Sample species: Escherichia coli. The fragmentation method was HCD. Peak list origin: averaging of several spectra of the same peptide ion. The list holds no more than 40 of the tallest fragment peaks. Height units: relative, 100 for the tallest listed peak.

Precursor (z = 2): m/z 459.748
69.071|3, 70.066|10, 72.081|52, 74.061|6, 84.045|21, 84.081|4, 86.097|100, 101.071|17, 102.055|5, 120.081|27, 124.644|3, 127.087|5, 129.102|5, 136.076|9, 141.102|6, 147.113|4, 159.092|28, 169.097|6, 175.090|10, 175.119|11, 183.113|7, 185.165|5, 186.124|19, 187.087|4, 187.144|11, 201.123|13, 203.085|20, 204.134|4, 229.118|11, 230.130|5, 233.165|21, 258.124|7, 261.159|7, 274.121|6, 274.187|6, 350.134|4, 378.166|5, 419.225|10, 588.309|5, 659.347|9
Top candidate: IDTGIGGTGK
Probability correct: 90%
Alternatives: n/a
Explained intensity: 34%
Bonds covered: 4 of 9
Order taken from the database: I1-D2, T3-I5, G6-T8
Assignments:
69.071|3 (none), 70.066|10 (none), 72.081|52 (none), 74.061|6 (Imm-T), 84.045|21 (none), 84.081|4 (Imm-K-NH3), 86.097|100 (Imm-L/I), 101.071|17 (none), 102.055|5 (none), 120.081|27 (none), 124.644|3 (none), 127.087|5 (none), 129.102|5 (y1-H2O+), 136.076|9 (none), 141.102|6 (none), 147.113|4 (y1+), 159.092|28 (none), 169.097|6 (none), 175.090|10 (none), 175.119|11 (none), 183.113|7 (none), 185.165|5 (none), 186.124|19 (y2-H2O+), 187.087|4 (none), 187.144|11 (none), 201.123|13 (a2+), 203.085|20 (none), 204.134|4 (y2+), 229.118|11 (b2+), 230.130|5 (none), 233.165|21 (none), 258.124|7 (none), 261.159|7 (none), 274.121|6 (none), 274.187|6 (none), 350.134|4 (none), 378.166|5 (none), 419.225|10 (y5+), 588.309|5 (none), 659.347|9 (none)